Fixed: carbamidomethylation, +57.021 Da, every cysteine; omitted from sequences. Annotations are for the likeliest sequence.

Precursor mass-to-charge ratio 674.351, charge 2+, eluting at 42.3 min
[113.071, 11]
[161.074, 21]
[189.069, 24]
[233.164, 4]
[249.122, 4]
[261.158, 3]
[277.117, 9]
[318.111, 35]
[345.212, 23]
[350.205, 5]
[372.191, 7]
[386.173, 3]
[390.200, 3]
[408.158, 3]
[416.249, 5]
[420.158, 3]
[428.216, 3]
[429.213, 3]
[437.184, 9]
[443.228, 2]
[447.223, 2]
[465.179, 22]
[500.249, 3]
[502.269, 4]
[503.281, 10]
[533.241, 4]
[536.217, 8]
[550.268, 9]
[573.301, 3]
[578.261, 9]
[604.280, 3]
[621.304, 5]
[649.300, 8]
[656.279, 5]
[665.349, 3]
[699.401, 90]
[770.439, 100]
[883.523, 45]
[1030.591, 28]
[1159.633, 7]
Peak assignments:
- a2, 161.074
- b2, 189.069
- int FI-CO, 233.164
- int EF-CO, 249.122
- int FI, 261.158
- int EF, 277.117
- b3, 318.111
- y3, 345.212
- y7 2+, 350.205
- int EFI-H2O, 372.191
- int EFI, 390.200
- int MEF, 408.158
- y4, 416.249
- a4, 437.184
- b4, 465.179
- y5, 503.281
- a5, 550.268
- b5, 578.261
- a6, 621.304
- b6, 649.300
- precursor-H2O 2+, 665.349
- y7, 699.401
- y8, 770.439
- y9, 883.523
- y10, 1030.591
- y11, 1159.633
Sequences that fit:
1. GMEFIAPVSAPTK - very high
Mods: none; Elemental formula: C61H98N14O18S; Bonds covered: 8 of 12; Order not shown by the fragments: G1-M2, P7-V8, P11-K13

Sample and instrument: The technique used to fragment the peptides was HCD. Origin: chemical peptide synthesis.